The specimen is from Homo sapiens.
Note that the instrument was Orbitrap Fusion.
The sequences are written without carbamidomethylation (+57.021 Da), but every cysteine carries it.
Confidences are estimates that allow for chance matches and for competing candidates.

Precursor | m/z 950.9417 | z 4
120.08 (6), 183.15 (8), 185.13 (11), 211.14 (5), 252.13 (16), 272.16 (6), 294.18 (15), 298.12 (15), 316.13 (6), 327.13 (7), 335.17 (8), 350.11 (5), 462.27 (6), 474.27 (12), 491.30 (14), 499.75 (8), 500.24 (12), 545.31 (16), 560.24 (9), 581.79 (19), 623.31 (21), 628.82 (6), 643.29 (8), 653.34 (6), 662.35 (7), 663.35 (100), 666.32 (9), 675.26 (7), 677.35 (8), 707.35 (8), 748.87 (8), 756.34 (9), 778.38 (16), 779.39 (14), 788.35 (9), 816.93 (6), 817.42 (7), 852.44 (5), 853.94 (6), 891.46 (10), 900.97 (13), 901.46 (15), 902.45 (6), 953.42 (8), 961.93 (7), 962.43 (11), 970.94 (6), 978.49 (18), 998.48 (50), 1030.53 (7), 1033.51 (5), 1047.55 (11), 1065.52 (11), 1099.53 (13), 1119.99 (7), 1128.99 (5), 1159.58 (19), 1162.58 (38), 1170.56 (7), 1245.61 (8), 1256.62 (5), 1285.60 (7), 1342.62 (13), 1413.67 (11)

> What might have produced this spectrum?
ESQLAHIK[+8.0142]DEPPPLS[+79.9663]PAPLT[+79.9663]PAT[+79.9663]PSSLDPFFSR[+10.0083]
Probability: 0.99

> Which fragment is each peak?
663.35  y5
998.48  b18++
1162.58  y10
623.31  y11-H3PO4++
1159.58  b10
581.79  y10++
978.49  y8
778.38  y6
901.46  b17-H3PO4++ isotope
779.39  b7
900.97  b17-H3PO4++
500.24  internal PSSLD
1065.52  y9
185.13  y1
891.46  y7
666.32  b6
756.34  y13++
560.24  internal PAPLT[+79.9663]
183.15  internal PL-CO
707.35  y13-H3PO4++
1245.61  y11-H3PO4
677.35  b12++
327.13  b3-H2O
1030.53  b9
817.42  b15-H3PO4++ isotope
628.82  b11++
816.93  b15-H3PO4++
120.08  immonium F
272.16  y2
1256.62  b11
350.11  internal T[+79.9663]PA
211.14  internal PL